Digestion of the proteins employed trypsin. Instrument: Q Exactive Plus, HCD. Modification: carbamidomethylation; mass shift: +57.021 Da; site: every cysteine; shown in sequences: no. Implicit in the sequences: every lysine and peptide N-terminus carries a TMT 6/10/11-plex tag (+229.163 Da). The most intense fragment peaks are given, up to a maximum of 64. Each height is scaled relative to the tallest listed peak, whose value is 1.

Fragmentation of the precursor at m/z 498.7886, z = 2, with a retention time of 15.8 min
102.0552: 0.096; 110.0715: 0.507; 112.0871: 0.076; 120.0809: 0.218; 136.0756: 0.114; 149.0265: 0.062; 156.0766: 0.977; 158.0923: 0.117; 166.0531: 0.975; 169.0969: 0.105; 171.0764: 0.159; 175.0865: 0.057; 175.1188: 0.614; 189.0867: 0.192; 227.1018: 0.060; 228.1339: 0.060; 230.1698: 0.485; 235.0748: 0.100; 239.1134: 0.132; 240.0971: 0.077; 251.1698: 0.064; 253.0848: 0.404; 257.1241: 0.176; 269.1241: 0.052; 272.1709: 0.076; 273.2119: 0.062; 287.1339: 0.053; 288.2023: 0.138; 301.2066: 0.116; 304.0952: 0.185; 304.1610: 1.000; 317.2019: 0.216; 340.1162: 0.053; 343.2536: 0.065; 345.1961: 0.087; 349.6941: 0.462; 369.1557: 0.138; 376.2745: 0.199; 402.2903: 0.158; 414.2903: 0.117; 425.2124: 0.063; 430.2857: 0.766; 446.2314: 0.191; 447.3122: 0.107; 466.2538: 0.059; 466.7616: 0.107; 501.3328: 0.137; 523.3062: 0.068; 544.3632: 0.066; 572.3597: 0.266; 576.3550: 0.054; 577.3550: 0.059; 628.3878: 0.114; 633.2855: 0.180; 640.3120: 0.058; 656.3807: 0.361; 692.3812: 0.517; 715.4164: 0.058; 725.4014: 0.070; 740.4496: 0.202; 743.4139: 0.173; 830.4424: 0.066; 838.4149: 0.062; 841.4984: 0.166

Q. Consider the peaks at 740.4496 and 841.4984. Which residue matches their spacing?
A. The peaks are 101.0488 apart, matching threonine (T) with residue mass 101.0477.

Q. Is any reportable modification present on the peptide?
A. No, there is none to report.

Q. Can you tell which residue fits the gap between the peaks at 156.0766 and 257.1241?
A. They sit 101.0475 apart, and that matches threonine (T) (residue mass 101.0477).

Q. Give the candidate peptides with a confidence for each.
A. LGTAPATH
Certainty: high, 98%

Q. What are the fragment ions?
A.
  110.0715 imm(H)
  156.0766 y1
  230.1698 whole tag
  239.1134 y2-H2O
  257.1241 y2
  343.2536 b1
  425.2124 y4
  544.3632 a4
  572.3597 b4
  740.4496 b6
  841.4984 b7

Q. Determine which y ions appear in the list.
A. y1, y2 and y4.

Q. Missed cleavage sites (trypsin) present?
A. No, none.

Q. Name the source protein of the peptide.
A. Radical SAM protein (E8L03_17120, A0ABX6NIX3), residues 253 to 260.

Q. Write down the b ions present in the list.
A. b1, b4, b6 and b7.